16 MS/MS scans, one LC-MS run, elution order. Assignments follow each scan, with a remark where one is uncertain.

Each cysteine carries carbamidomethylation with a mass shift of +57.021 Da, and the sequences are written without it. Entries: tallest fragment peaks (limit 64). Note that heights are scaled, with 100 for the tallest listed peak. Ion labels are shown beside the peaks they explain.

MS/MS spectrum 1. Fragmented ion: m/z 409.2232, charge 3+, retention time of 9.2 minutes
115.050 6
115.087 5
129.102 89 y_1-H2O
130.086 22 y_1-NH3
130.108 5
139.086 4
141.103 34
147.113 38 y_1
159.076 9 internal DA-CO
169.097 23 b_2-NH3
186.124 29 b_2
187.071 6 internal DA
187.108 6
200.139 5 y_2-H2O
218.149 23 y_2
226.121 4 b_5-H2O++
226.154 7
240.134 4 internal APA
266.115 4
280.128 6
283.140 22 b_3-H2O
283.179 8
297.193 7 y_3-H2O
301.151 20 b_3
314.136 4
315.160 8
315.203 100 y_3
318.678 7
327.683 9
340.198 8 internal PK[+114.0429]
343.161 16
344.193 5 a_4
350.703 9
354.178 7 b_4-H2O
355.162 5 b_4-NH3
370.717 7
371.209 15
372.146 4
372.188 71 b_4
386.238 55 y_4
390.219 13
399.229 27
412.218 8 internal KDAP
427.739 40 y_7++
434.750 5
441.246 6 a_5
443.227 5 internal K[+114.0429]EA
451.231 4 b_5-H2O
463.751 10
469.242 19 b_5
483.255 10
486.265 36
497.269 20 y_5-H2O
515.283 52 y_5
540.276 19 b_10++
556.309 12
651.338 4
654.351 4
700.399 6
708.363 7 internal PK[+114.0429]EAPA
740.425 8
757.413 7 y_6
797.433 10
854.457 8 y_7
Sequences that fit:
#1 GKDAPK[+114.0429]EAPAK [confident, 99%]

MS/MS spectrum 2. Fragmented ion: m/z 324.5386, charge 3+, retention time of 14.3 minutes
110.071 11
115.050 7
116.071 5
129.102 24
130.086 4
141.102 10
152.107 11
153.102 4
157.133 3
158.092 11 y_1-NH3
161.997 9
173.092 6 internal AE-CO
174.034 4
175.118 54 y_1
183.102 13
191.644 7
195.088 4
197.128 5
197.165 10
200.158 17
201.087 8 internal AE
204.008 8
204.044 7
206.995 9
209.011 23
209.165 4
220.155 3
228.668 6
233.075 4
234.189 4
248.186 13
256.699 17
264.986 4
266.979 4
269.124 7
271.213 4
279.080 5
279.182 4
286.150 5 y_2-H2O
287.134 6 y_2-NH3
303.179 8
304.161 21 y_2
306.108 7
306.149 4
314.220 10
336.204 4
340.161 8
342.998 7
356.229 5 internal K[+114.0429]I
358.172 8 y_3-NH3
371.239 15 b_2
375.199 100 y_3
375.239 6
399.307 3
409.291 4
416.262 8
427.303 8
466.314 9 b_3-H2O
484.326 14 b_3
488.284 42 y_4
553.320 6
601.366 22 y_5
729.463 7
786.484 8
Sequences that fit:
#1 KK[+114.0429]ILAER [tentative, 50%]
#2 K[+114.0429]KILAER [tentative, 45%]
Localization is not certain.

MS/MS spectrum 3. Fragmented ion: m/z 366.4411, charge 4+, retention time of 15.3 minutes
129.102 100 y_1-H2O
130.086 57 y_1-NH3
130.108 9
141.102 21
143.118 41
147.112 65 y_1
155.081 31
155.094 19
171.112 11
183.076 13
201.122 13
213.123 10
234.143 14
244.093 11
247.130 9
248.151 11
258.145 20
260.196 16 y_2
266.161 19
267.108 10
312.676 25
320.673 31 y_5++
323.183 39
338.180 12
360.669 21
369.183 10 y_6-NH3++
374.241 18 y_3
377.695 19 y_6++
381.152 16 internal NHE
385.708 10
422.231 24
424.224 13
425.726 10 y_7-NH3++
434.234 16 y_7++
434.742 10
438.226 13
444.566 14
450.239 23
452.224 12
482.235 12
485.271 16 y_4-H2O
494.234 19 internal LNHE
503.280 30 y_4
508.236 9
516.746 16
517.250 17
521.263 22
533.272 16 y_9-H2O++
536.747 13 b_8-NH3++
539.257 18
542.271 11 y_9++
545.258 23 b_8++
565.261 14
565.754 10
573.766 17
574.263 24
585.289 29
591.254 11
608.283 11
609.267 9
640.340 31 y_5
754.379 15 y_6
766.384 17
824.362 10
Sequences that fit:
#1 HK[+114.0429]TDLNHENLK [confident, 99%]

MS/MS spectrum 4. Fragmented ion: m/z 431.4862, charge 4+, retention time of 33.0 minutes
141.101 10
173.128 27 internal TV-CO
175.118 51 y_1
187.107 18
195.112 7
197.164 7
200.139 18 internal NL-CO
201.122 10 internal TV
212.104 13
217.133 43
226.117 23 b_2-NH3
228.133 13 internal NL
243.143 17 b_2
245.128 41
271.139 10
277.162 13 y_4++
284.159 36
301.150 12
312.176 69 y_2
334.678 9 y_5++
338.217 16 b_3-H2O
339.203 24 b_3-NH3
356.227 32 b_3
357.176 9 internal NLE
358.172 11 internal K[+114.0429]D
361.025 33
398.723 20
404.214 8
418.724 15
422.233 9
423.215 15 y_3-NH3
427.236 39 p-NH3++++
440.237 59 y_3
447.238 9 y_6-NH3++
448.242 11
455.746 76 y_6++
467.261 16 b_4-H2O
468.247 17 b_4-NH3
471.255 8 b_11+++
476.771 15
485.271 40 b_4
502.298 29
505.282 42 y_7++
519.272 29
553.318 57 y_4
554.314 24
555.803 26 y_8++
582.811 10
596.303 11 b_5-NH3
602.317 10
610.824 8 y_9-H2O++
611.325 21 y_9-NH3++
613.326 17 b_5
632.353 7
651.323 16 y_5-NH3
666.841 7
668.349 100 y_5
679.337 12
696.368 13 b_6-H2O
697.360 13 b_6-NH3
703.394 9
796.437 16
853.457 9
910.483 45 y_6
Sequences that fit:
#1 KNLEQTVK[+114.0429]DLQHR [confident, 99%]

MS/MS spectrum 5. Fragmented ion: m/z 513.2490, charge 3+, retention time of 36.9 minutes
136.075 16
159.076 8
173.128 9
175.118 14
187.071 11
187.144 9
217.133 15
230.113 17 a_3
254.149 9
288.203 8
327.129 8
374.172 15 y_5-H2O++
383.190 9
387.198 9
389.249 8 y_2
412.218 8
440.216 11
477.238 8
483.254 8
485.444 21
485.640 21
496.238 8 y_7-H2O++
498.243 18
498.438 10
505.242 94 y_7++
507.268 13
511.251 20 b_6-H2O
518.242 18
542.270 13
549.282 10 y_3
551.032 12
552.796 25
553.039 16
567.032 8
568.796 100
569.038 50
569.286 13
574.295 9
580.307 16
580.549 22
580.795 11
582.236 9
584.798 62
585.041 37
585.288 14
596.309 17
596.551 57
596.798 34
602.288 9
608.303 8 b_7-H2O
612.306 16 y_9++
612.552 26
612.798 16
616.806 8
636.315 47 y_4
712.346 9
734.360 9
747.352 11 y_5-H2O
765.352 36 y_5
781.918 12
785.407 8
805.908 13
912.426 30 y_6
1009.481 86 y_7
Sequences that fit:
#1 AGEGTLPFESCKK[+114.0429] [tentative, 55%]
#2 AGEGTLPFESCK[+114.0429]K [tentative, 45%]
Localization is not certain.

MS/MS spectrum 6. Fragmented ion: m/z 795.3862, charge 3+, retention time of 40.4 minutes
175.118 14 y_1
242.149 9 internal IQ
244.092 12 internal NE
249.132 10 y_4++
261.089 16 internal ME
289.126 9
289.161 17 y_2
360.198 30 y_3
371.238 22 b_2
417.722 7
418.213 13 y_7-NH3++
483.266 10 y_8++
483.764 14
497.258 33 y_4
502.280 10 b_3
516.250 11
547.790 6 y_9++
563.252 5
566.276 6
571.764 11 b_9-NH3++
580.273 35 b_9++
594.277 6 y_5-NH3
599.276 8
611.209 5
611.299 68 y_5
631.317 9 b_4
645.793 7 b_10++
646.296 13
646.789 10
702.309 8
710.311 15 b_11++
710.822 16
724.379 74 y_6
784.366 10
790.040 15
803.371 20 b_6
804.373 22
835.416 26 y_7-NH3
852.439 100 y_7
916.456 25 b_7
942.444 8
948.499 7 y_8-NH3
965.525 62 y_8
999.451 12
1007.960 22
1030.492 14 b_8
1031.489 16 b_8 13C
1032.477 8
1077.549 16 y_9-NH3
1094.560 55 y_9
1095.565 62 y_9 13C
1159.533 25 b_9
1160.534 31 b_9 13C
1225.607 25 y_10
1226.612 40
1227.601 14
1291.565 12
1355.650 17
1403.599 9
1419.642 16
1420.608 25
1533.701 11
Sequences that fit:
#1 K[+114.0429]KMEGDLNEMEIQLNHANR [tentative, 50%]
#2 KK[+114.0429]MEGDLNEMEIQLNHANR [tentative, 50%]
Localization is not certain.

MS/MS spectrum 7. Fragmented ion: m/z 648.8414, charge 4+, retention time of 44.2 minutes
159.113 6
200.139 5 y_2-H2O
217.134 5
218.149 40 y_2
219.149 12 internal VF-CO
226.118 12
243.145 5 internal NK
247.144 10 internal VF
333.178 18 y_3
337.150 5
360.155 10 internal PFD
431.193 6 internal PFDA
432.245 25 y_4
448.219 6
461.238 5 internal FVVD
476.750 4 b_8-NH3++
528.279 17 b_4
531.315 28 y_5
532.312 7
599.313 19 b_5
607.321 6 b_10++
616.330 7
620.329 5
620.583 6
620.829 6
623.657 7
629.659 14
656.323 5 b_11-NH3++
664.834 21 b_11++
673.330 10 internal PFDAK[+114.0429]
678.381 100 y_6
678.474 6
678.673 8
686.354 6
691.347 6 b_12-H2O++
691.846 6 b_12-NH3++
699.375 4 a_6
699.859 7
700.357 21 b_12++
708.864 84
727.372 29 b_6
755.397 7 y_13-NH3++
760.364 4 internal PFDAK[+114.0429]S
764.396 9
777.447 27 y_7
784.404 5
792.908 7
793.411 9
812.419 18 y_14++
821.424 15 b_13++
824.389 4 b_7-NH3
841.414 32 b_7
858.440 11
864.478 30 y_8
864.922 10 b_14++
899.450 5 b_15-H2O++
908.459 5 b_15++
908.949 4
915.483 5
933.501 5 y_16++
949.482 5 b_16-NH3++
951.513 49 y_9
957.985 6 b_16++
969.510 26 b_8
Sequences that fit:
#1 ERIEAQNKPFDAK[+114.0429]SSVFVVDAK [confident, 98%]

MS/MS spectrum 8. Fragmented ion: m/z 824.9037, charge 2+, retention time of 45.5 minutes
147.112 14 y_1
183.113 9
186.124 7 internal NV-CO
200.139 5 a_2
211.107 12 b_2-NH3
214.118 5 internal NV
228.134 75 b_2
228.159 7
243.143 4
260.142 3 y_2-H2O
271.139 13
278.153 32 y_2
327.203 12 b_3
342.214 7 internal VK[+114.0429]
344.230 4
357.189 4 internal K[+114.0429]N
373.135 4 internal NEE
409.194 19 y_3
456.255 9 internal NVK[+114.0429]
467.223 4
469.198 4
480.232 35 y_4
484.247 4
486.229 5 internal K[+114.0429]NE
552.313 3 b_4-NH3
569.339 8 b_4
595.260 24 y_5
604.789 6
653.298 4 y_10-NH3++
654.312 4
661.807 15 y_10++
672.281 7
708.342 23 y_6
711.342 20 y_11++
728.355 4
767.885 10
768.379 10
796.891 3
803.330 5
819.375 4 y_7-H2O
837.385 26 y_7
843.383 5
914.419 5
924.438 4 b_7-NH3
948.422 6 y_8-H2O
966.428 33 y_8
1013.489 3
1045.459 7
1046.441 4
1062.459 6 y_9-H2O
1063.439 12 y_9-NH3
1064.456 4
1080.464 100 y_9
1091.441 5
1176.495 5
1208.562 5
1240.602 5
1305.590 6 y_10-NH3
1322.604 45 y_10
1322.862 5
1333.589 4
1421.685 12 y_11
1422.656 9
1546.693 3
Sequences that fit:
#1 LNVK[+114.0429]NEELDAMMK [confident, 99%]

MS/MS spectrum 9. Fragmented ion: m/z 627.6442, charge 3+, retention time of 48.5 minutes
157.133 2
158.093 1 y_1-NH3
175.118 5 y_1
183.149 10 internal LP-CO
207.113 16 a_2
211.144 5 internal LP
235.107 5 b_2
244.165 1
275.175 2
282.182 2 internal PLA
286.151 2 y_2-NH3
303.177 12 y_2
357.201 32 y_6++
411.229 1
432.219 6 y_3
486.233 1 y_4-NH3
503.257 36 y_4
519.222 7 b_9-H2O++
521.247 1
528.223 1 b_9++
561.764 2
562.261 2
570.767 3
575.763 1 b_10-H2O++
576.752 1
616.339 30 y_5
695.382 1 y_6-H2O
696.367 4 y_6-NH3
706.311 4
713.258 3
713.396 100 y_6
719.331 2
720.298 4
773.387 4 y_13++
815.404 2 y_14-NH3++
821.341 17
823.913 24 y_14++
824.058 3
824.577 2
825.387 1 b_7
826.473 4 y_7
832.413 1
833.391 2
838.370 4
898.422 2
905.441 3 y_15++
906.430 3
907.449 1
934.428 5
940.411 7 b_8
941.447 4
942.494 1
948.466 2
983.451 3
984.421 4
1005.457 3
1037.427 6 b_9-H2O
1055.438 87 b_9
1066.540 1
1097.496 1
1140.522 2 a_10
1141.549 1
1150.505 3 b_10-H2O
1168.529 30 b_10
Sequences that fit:
#1 AYTGREFDDLPLAEQR [confident, 99%]

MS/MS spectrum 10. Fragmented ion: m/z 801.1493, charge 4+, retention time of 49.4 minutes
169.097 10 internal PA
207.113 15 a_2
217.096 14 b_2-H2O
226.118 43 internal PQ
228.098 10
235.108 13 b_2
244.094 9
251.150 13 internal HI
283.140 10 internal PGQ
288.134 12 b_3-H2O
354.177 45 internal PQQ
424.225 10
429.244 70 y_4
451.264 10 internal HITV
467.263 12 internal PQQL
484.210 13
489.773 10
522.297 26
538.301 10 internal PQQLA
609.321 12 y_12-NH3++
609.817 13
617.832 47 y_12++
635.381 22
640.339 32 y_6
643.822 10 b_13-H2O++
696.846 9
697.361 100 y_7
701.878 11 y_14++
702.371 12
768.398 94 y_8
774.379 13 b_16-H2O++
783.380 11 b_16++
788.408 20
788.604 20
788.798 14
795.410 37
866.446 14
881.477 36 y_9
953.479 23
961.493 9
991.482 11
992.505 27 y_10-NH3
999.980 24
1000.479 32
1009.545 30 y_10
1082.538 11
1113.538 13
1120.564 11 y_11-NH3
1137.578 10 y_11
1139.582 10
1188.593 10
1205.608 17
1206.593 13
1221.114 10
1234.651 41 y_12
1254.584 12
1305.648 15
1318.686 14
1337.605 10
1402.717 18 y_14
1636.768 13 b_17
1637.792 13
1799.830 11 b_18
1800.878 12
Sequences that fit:
#1 FSASSTVSSHITVSSSAYPAPQQLAGPNPGQK [fairly confident, 90%]

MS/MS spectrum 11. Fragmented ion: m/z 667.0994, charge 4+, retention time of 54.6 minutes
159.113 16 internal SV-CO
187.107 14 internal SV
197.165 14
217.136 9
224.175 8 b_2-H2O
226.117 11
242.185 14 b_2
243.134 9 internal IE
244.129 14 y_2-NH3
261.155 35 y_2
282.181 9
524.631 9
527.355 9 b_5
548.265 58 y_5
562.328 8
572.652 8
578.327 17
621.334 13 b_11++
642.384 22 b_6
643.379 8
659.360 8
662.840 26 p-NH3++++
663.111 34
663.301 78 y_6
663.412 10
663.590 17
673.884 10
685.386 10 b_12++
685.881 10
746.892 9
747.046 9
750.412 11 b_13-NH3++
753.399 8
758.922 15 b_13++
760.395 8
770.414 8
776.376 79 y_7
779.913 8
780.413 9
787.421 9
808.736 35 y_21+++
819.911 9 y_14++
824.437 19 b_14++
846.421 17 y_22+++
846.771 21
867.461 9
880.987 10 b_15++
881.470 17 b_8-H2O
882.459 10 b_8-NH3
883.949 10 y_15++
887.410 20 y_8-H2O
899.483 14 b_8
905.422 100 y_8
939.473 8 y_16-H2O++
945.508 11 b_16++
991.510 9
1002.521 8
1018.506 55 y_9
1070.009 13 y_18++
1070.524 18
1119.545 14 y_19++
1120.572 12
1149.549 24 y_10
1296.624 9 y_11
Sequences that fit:
#1 KLSVVDQEKVDKFMIELDGTENK [confident, 99%]

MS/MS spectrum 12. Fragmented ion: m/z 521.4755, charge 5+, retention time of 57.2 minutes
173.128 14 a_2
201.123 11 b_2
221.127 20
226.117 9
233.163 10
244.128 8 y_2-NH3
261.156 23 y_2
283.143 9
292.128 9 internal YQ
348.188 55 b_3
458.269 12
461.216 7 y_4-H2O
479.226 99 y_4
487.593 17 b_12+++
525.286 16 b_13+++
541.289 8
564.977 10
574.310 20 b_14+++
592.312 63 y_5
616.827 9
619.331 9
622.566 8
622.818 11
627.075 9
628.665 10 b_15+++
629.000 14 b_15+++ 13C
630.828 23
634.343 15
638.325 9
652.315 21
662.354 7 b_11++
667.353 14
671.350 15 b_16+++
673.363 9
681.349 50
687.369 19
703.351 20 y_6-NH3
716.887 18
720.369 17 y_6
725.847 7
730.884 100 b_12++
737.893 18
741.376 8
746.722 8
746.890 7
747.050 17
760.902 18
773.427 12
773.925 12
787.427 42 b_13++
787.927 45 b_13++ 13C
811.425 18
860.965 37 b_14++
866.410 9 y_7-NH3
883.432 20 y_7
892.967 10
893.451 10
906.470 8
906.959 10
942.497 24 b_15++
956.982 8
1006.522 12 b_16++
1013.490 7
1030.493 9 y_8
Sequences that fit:
#1 VTFQLKAERSYHIFYQIMSNK [confident, 99%]

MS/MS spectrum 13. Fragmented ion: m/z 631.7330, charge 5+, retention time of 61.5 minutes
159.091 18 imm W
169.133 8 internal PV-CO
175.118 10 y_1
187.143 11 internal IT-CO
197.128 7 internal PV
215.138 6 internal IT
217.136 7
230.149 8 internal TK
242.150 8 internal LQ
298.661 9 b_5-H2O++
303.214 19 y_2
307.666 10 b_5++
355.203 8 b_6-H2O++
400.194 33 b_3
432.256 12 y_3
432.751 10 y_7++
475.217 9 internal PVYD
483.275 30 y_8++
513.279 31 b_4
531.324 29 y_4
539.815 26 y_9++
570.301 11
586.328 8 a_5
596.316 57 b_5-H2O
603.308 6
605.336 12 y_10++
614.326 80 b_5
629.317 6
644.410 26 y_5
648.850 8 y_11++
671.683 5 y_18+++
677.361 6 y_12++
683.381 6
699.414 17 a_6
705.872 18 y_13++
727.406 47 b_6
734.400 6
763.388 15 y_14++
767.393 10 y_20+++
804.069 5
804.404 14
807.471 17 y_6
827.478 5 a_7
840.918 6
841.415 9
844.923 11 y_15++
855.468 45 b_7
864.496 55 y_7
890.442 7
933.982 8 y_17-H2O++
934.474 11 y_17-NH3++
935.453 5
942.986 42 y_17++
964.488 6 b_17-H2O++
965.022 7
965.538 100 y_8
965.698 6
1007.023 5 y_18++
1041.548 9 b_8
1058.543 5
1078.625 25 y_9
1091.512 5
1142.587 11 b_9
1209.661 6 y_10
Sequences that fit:
#1 RNEITLQWTKPVYDGGSMITGYIVEKR [confident, 99%]

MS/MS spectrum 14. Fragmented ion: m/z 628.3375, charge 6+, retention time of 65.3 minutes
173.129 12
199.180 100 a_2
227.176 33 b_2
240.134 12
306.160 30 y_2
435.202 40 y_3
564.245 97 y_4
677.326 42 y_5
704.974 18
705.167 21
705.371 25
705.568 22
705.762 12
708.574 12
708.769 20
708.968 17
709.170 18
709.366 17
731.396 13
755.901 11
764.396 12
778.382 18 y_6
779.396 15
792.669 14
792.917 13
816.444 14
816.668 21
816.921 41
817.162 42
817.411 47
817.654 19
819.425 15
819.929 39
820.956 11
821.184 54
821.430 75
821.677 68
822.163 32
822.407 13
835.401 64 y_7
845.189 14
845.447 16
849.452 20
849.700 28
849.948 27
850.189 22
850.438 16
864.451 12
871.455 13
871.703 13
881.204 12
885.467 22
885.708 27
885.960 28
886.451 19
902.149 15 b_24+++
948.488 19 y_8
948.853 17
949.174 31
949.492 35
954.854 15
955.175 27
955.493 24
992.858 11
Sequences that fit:
#1 LLGSIDIDHTQYKFGHTKVFFKAGLLGTLEEMR [fairly confident, 90%]

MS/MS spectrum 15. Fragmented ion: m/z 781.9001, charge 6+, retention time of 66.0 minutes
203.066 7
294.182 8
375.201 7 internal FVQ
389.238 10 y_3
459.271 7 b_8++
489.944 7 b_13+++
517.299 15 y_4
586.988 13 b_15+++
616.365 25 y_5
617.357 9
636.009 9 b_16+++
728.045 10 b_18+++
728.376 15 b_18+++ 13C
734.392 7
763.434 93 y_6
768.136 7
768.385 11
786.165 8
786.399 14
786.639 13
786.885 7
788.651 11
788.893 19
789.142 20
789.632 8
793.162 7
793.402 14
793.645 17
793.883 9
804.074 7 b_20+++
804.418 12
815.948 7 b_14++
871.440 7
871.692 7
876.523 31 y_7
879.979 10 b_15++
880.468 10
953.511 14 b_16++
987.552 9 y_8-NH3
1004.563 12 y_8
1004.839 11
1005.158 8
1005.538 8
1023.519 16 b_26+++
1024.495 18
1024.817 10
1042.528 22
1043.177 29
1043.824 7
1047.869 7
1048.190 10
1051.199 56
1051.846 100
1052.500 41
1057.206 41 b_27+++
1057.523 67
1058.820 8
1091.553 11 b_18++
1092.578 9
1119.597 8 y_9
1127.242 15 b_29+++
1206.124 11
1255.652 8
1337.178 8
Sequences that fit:
#1 SKRPPTHITVVHNYQFFELDVYHSDGTPLTSDQIFVQLEK [fairly confident, 90%]

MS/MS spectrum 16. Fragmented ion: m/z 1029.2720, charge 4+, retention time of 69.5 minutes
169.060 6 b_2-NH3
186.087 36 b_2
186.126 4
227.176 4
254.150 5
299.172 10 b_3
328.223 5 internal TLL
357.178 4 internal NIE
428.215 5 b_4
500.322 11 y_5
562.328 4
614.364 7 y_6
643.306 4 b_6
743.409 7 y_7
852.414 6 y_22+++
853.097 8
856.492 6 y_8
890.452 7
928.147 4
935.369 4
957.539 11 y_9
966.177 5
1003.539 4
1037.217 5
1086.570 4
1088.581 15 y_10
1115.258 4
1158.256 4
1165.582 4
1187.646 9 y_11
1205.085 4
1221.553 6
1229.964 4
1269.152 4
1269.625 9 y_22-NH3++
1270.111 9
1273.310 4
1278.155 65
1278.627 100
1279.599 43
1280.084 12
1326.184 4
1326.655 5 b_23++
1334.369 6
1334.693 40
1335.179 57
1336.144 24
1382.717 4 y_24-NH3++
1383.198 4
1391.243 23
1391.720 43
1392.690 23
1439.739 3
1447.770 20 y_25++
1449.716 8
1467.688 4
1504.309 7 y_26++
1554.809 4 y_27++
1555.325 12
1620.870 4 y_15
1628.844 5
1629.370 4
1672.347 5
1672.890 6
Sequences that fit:
#1 ANIENTESFTLLIIPECNRYDTGKFVMTIENPAGKK [confident, 99%]

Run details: The biological material was derived from Mus musculus. Sample details: material: tibialis anterior muscle (pooled); extract: diGly (K-ε-GG) ubiquitin remnant peptide enrichment. The proteins had been digested by trypsin. Spectra were acquired by HCD fragmentation; the instrument was Orbitrap Fusion Lumos.